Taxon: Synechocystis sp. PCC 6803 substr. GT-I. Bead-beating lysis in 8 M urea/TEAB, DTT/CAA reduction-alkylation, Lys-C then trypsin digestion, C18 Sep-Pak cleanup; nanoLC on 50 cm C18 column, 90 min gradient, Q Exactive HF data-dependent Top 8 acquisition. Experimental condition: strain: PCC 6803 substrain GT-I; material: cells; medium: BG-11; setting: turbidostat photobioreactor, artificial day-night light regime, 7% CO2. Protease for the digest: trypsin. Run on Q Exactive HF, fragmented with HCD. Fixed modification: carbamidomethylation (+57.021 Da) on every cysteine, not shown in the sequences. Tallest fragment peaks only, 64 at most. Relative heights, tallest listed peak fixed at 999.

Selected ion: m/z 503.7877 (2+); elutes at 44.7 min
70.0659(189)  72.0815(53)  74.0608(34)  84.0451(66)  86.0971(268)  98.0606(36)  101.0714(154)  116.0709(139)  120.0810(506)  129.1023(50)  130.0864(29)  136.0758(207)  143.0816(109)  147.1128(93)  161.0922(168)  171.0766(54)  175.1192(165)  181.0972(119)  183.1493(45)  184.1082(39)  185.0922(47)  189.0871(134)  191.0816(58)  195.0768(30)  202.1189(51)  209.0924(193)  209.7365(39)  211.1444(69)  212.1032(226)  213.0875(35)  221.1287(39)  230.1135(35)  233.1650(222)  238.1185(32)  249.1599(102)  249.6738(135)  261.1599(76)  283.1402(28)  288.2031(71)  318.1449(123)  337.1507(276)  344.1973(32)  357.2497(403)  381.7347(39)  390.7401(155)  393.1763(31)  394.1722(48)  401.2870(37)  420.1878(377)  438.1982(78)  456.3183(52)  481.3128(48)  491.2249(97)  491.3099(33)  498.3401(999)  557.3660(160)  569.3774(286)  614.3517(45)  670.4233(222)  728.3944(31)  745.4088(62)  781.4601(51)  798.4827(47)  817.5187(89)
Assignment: (pyro)-QPQTAPLLR
Probability: 99%
Elemental formula: C45H75N13O13; Calculated monoisotopic mass: 1005.5607 Da; Explained intensity: 57%; Bond coverage: 7 of 8; Protein's organism: Synechocystis sp.; Neutral mass: 1005.561 Da; Residues the ladder does not order: Q1-P2
Annotation:
70.0659(189)[P immonium]  72.0815(53)[?]  74.0608(34)[T immonium]  84.0451(66)[a1]  86.0971(268)[L/I immonium]  98.0606(36)[?]  101.0714(154)[Q immonium]  116.0709(139)[?]  120.0810(506)[?]  129.1023(50)[?]  130.0864(29)[?]  136.0758(207)[?]  143.0816(109)[?]  147.1128(93)[?]  161.0922(168)[?]  171.0766(54)[?]  175.1192(165)[y1]  181.0972(119)[a2]  183.1493(45)[internal PL-CO]  184.1082(39)[?]  185.0922(47)[?]  189.0871(134)[?]  191.0816(58)[b2-H2O]  195.0768(30)[?]  202.1189(51)[internal QT-CO]  209.0924(193)[b2]  209.7365(39)[?]  211.1444(69)[internal PL]  212.1032(226)[internal QT-H2O]  213.0875(35)[?]  221.1287(39)[?]  230.1135(35)[internal QT]  233.1650(222)[?]  238.1185(32)[?]  249.1599(102)[?]  249.6738(135)[y4²⁺]  261.1599(76)[?]  283.1402(28)[?]  288.2031(71)[y2]  318.1449(123)[?]  337.1507(276)[b3]  344.1973(32)[?]  357.2497(403)[?]  381.7347(39)[?]  390.7401(155)[y7-H2O²⁺]  393.1763(31)[?]  394.1722(48)[?]  401.2870(37)[y3]  420.1878(377)[b4-H2O]  438.1982(78)[b4]  456.3183(52)[?]  481.3128(48)[y4-NH3]  491.2249(97)[b5-H2O]  491.3099(33)[?]  498.3401(999)[y4]  557.3660(160)[?]  569.3774(286)[y5]  614.3517(45)[?]  670.4233(222)[y6]  728.3944(31)[?]  745.4088(62)[?]  781.4601(51)[y7-NH3]  798.4827(47)[y7]  817.5187(89)[?]